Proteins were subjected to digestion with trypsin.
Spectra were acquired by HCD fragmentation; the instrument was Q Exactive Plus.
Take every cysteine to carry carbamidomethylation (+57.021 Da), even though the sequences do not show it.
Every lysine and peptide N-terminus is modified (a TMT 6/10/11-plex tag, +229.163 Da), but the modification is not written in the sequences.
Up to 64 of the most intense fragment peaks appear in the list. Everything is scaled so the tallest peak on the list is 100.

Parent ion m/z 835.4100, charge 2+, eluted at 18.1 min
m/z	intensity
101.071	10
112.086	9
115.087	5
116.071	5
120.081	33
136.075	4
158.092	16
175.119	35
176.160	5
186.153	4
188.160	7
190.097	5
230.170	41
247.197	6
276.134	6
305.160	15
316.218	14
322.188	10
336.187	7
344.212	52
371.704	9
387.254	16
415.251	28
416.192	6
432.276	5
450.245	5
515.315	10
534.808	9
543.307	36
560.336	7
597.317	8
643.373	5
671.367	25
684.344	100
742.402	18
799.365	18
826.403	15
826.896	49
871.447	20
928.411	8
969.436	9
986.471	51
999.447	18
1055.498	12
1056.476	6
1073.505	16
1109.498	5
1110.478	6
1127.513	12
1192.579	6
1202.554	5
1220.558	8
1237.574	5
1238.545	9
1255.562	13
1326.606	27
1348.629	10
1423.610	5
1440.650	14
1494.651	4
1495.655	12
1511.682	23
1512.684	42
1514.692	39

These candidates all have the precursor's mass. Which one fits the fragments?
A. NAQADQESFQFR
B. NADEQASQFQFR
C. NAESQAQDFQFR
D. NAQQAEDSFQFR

D
Match counts for b and y ions: 16 for A, 11 for B, 11 for C and 21 for D.

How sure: near certain, 99%
Fragment annotation: 175.119 y1 | 322.188 y2 | 450.245 y3 | 597.317 y4 | 684.344 y5 | 799.365 y6 | 928.411 y7 | 999.447 y8 | 1127.513 y9 | 1255.562 y10 | 1326.606 y11 | 344.212 b1 | 415.251 b2 | 543.307 b3 | 671.367 b4 | 742.402 b5 | 871.447 b6 | 986.471 b7 | 1073.505 b8 | 1220.558 b9 | 1348.629 b10 | 158.092 y1-NH3 | 305.160 y2-NH3 | 1109.498 y9-H2O | 1110.478 y9-NH3 | 1238.545 y10-NH3 | 969.436 b7-NH3 | 1055.498 b8-H2O | 1056.476 b8-NH3 | 1202.554 b9-H2O | 316.218 a1 | 387.254 a2 | 515.315 a3 | 643.373 a4 | 1192.579 a9 | 826.403 parent-H2O++ | 826.896 parent-NH3++ | 276.134 internal FQ | 101.071 immonium Q | 112.086 immonium R-NH3 | 120.081 immonium F | 230.170 intact tag